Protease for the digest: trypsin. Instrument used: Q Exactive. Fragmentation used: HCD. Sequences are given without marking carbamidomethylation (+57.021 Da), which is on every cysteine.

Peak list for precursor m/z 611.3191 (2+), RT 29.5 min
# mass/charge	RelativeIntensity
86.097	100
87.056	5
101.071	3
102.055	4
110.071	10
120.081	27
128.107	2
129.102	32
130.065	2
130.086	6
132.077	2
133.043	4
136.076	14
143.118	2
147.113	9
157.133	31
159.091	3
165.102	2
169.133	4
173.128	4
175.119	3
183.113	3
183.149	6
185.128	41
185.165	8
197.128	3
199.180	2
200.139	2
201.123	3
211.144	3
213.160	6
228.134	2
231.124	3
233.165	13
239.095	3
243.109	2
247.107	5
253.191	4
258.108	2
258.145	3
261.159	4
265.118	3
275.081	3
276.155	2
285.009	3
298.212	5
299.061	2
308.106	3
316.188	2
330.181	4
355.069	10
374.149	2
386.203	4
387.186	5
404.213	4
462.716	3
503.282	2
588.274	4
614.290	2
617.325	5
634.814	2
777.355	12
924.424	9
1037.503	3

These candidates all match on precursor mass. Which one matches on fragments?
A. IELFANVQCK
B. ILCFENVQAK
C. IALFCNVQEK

IALFCNVQEK, labeled C.

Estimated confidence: 99%
Explained peaks:
86.097  imm(L/I)
87.056  imm(N)
101.071  imm(Q)
102.055  imm(E)
120.081  imm(F)
129.102  y1-H2O
130.086  y1-NH3
133.043  imm(C(cam))
147.113  y1
157.133  a2
185.128  b2
200.139  VQ-CO internal
228.134  VQ internal
233.165  LF-CO internal
258.108  QE internal
258.145  y2-H2O
261.159  LF internal
275.081  CN internal
276.155  y2
298.212  b3
308.106  FC internal
374.149  CNV internal
386.203  y3-H2O
387.186  y3-NH3
404.213  y3
462.716  y7²⁺
503.282  y4
617.325  y5
777.355  y6
924.424  y7
1037.503  y8